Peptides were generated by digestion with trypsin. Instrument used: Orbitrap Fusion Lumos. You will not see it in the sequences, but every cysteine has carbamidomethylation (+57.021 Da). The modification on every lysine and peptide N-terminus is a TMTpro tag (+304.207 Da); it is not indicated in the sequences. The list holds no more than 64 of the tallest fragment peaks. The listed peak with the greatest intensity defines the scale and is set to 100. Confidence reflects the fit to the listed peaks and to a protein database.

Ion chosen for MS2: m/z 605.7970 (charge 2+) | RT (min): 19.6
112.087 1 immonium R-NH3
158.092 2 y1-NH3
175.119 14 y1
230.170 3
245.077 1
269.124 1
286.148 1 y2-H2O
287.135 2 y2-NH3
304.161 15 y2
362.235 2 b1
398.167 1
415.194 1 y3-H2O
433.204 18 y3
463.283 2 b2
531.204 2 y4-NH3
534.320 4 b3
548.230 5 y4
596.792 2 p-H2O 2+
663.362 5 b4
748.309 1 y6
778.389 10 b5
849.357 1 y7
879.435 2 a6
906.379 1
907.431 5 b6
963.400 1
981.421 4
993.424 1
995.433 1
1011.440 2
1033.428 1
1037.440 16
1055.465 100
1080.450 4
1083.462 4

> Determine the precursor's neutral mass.
The expression (m/z − 1.00728) × 2 evaluates to 1209.579 Da.

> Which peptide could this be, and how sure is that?
GTAEDEER (prob. 0.99)

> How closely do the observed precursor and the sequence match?
The error is -0.3 ppm, given a calculated m/z of 605.7972.

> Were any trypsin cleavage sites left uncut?
None.